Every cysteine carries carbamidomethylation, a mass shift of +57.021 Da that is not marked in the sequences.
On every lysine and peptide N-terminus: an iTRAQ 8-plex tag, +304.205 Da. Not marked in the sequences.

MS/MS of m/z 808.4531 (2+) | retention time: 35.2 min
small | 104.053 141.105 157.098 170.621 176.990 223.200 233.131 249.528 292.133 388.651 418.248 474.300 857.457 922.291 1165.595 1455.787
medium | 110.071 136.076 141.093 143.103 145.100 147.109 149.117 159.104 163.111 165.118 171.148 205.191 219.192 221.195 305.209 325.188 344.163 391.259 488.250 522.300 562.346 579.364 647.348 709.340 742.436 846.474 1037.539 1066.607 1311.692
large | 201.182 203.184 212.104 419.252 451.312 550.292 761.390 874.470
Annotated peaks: 104.053 imm. M; 136.076 imm. Y; 212.104 int(PN); 305.209 cleaved tag; 325.188 int(PNL); 391.259 a1+; 419.252 b1+; 451.312 y1+; 488.250 int(PNLY); 522.300 a2+; 550.292 b2+; 562.346 y2-NH3+; 579.364 y2+; 647.348 b3+; 742.436 y3+; 761.390 b4+; 846.474 a5+; 857.457 b5-NH3+; 874.470 b5+; 1037.539 b6+; 1066.607 y6+; 1165.595 b7+
Best hit: NMPNLYQK
Probability: 0.99
PTMs: only the fixed ones | Molecular formula: C58[13C]14H118N18[15N]2O19S | Precursor mass error: -6.0 ppm | Intensity explained: 58% | Cleavages seen: 7 of 7 | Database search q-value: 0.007 | Measured neutral mass: 1614.892 Da | Stretches of unproven order: none

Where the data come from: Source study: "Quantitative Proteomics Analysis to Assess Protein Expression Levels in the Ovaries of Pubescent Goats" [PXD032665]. The sample was sourced from Capra hircus. Experimental condition: strain: Anhui white goat; material: ovary; itraq mix: prepubertal and pubertal ovaries. The peptides result from digestion with trypsin. The data come from Q Exactive HF.